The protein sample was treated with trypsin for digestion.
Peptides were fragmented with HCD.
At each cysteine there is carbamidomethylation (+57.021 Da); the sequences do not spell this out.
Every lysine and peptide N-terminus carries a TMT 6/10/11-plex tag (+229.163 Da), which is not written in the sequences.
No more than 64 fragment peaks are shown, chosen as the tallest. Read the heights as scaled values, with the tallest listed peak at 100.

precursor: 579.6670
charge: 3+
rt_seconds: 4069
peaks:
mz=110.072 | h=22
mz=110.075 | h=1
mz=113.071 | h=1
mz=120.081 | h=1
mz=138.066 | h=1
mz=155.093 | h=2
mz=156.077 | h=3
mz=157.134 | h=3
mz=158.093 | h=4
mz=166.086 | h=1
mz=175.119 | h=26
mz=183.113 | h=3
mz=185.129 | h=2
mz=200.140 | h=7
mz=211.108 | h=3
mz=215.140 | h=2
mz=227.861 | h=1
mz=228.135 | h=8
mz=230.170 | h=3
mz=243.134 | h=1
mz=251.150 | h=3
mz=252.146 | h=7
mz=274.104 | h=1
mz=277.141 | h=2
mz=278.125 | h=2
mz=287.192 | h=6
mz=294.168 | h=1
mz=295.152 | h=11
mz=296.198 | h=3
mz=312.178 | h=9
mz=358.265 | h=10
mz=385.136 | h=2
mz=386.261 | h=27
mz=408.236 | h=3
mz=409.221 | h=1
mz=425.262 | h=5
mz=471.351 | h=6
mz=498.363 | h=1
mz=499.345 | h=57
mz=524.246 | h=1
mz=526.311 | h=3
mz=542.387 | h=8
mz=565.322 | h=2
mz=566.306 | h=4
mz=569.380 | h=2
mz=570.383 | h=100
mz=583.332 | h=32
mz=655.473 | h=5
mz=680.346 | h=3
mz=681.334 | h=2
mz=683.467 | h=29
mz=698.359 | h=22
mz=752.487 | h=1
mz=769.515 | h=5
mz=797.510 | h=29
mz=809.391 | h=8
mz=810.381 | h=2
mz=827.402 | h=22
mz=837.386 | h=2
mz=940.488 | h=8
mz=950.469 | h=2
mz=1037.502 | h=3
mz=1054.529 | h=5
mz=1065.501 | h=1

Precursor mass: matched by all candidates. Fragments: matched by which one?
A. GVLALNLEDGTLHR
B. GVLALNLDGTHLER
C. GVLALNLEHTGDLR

A - GVLALNLEDGTLHR. Series b and y, matched ions: 15 for A, 10 for B and 11 for C.

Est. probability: 99%
Assignments:
- y1, 175.119
- y2, 312.178
- y3, 425.262
- y4, 526.311
- y5, 583.332
- y6, 698.359
- y7, 827.402
- y8, 940.488
- y9, 1054.529
- b1, 287.192
- b2, 386.261
- b3, 499.345
- b4, 570.383
- b5, 683.467
- b6, 797.510
- y1-NH3, 158.093
- y2-H2O, 294.168
- y2-NH3, 295.152
- y3-NH3, 408.236
- y5-H2O, 565.322
- y5-NH3, 566.306
- y6-H2O, 680.346
- y6-NH3, 681.334
- y7-H2O, 809.391
- y7-NH3, 810.381
- y9-NH3, 1037.502
- a2, 358.265
- a3, 471.351
- a4, 542.387
- a5, 655.473
- a6, 769.515
- LA-CO internal, 157.134
- LA internal, 185.129
- LN-CO internal, 200.140
- TL internal, 215.140
- LN internal, 228.135
- LE internal, 243.134
- LH internal, 251.150
- DGT internal, 274.104
- GTLH internal, 409.221
- imm(H), 110.072
- cleaved tag, 230.170